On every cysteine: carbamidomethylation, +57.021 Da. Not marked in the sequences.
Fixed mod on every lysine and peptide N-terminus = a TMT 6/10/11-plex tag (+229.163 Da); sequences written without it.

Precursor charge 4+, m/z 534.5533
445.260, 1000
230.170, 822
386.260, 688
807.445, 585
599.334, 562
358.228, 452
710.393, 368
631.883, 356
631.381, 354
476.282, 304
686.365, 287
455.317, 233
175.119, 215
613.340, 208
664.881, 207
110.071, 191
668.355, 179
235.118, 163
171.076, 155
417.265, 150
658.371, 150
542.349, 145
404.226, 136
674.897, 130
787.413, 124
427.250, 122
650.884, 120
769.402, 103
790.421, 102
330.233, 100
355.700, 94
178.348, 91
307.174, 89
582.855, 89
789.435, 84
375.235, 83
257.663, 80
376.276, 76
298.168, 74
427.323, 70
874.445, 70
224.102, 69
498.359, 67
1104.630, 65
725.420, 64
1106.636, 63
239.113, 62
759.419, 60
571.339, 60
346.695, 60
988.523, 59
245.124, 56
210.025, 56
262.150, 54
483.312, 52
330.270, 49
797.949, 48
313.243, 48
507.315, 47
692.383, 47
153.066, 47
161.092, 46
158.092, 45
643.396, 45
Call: QSPGSTSPKPPHTLSR
Confidence: 99%
Lower-ranked matches: -
Theoretical neutral mass: 2134.1900 Da
Mass error: -2.8 ppm
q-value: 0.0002
Neutral mass: 2134.184 Da
Peak identities: 110.071 [imm(H)] | 158.092 [y1-NH3+] | 175.119 [y1+] | 230.170 [cleaved tag] | 235.118 [internal PH] | 239.113 [internal HT] | 245.124 [y2-NH3+] | 262.150 [y2+] | 298.168 [y5-H2O++] | 307.174 [y5++] | 330.233 [a1+] | 346.695 [y6-H2O++] | 355.700 [y6++] | 358.228 [b1+] | 375.235 [y3+] | 404.226 [y7++] | 417.265 [a2+] | 427.250 [b2-H2O+] | 427.323 [internal PK-CO] | 445.260 [b2+] | 455.317 [internal PK] | 476.282 [y4+] | 542.349 [internal SPK] | 571.339 [a4+] | 582.855 [y8++] | 599.334 [b4+] | 613.340 [y5+] | 631.381 [y9++] | 631.883 [y9++ iso1] | 643.396 [internal TSPK] | 658.371 [a5+] | 664.881 [b9++] | 668.355 [b5-H2O+] | 674.897 [y10++] | 686.365 [b5+] | 692.383 [y6-H2O+] | 710.393 [y6+] | 725.420 [y11++] | 759.419 [a6+] | 769.402 [b6-H2O+] | 787.413 [b6+] | 789.435 [y7-H2O+] | 790.421 [y7-NH3+] | 807.445 [y7+] | 874.445 [b7+]

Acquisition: Species listed for the study: Homo sapiens and Mus musculus. Sample conditions: material: patient-derived xenograft tumor; clinical group: ER-positive breast cancer; fraction: 04. Enzymatic digestion was performed using trypsin. Fragmentation was carried out by HCD, with LTQ Orbitrap as the instrument.